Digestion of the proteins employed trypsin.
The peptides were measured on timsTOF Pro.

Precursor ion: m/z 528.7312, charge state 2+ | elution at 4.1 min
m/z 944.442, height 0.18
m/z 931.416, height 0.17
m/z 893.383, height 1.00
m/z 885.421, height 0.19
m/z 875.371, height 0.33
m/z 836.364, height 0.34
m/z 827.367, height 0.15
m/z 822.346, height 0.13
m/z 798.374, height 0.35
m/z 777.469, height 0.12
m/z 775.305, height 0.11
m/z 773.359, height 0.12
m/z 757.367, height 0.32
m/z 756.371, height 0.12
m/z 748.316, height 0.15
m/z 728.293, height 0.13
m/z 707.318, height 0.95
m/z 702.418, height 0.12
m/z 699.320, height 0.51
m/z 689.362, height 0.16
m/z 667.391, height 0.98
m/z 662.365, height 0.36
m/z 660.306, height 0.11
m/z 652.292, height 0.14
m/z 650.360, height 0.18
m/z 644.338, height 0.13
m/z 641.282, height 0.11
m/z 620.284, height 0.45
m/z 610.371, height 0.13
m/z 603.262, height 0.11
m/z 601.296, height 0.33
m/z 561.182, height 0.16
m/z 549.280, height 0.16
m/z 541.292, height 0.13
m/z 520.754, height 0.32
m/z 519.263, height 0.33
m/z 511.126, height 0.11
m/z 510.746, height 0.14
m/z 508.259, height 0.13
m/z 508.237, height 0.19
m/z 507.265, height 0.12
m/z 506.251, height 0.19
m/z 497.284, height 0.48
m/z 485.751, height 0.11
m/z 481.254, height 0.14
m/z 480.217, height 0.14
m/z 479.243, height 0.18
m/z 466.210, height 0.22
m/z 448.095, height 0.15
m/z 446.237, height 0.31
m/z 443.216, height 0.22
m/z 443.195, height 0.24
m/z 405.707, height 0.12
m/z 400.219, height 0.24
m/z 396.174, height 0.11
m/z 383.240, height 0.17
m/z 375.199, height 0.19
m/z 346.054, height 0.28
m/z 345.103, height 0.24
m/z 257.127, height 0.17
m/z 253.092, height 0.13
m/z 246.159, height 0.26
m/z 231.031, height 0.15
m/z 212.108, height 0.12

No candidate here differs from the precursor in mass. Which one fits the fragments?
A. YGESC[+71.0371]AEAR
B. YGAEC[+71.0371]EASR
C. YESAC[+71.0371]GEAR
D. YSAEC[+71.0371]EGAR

The answer is A, YGESC[+71.0371]AEAR. Matched b and y fragment ions: 7 for A, 2 for B, 3 for C and 2 for D.

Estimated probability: 0.99
Labelled peaks: 246.159 y2, 375.199 y3, 446.237 y4, 603.262 y5-17, 620.284 y5, 707.318 y6, 836.364 y7, 875.371 y8-18, 893.383 y8